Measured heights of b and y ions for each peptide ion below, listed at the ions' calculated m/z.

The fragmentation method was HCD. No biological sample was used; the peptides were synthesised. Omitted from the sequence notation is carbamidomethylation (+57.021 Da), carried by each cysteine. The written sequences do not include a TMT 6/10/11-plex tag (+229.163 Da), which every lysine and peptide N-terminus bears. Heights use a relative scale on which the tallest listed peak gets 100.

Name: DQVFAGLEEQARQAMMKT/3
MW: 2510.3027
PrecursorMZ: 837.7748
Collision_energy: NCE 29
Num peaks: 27
345.197 100 b1
473.256 51 b2
477.323 24 y2
547.804 8 y7²⁺
572.324 49 b3
583.323 14 y8²⁺
608.364 27 y3
647.352 53 y9²⁺
711.873 63 y10²⁺
719.393 42 b4
739.404 29 y4
776.395 8 y11²⁺
787.412 31 b12²⁺
790.430 36 b5
810.442 69 y5
832.937 14 y12²⁺
847.451 29 b6
861.447 32 y13²⁺
896.966 41 y14²⁺
938.500 19 y6
952.480 10 b15²⁺
960.535 27 b7
970.500 51 y15²⁺
1020.034 17 y16²⁺
1084.064 27 y17²⁺
1089.578 31 b8
1218.620 15 b9

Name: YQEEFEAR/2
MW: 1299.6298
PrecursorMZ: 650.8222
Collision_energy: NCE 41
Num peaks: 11
175.119 74 y1
246.156 100 y2
375.199 5 y3
393.234 35 b1
521.292 33 b2
522.267 24 y4
650.335 43 b3
779.377 74 b4
908.411 12 y7
926.446 22 b5
1055.488 15 b6

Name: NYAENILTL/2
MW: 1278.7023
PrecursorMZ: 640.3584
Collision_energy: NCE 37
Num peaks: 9
132.102 4 y1
233.150 21 y2
344.213 6 b1
507.276 15 b2
578.314 20 b3
707.356 33 b4
821.399 100 b5
934.483 26 b6
1047.567 3 b7

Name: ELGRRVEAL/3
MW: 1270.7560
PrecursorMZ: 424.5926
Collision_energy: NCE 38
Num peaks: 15
132.102 100 y1
203.139 29 y2
343.213 22 b4²⁺
359.213 90 b1
372.230 7 y6²⁺
400.741 51 y7²⁺
421.264 12 b5²⁺
457.283 49 y8²⁺
470.798 5 b6²⁺
472.297 12 b2
529.318 10 b3
535.319 12 b7²⁺
570.838 2 b8²⁺
587.351 10 y5
685.419 2 b4

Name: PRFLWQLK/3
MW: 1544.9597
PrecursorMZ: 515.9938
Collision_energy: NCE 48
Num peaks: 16
242.166 71 b2²⁺
315.700 14 b3²⁺
372.242 14 b4²⁺
376.276 100 y1
465.282 20 b5²⁺
483.324 20 b2
489.360 64 y2
529.311 7 b6²⁺
617.418 18 y3
630.393 13 b3
743.477 19 b4
803.498 12 y4
916.582 3 y5
929.556 14 b5
1057.615 7 b6
1063.650 5 y6

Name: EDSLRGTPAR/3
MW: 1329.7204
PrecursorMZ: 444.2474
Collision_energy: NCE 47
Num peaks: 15
172.108 5 y3²⁺
175.119 100 y1
246.156 6 y2
329.193 4 y6²⁺
343.209 29 y3
359.213 23 b1
415.732 11 b5²⁺
429.251 12 y8²⁺
444.243 11 b6²⁺
474.240 83 b2
486.765 4 y9²⁺
494.767 10 b7²⁺
501.278 33 y5
561.272 45 b3
674.356 9 b4

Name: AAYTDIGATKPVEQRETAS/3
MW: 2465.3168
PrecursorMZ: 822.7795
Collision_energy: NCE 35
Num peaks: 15
301.207 36 b1
372.244 36 b2
535.308 18 b3
636.355 9 b4
691.337 36 y6
725.919 55 b10²⁺
751.382 100 b5
773.425 9 y12²⁺
801.936 9 y13²⁺
858.478 36 y14²⁺
864.466 18 b6
888.501 9 b13²⁺
921.488 18 b7
992.525 9 b8
1016.501 55 y9

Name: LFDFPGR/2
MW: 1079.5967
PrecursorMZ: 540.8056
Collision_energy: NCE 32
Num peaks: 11
175.119 15 y1
329.193 7 y3
343.254 13 b1
476.262 99 y4
490.323 5 b2
591.289 3 y5
605.350 100 b3
738.357 11 y6
752.418 23 b4
849.471 1 b5
906.492 9 b6

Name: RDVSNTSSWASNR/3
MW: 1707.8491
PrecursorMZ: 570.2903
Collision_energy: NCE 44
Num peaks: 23
175.119 96 y1
193.639 27 b1²⁺
251.153 100 b2²⁺
289.162 14 y2
300.687 8 b3²⁺
344.203 10 b4²⁺
376.194 29 y3
386.271 16 b1
401.224 30 b5²⁺
447.231 78 y4
451.748 12 b6²⁺
495.264 12 b7²⁺
501.298 17 b2
538.780 9 b8²⁺
600.367 4 b3
631.820 3 b9²⁺
633.310 35 y5
687.399 11 b4
720.342 38 y6
801.442 17 b5
807.374 27 y7
908.422 6 y8
1076.553 5 b8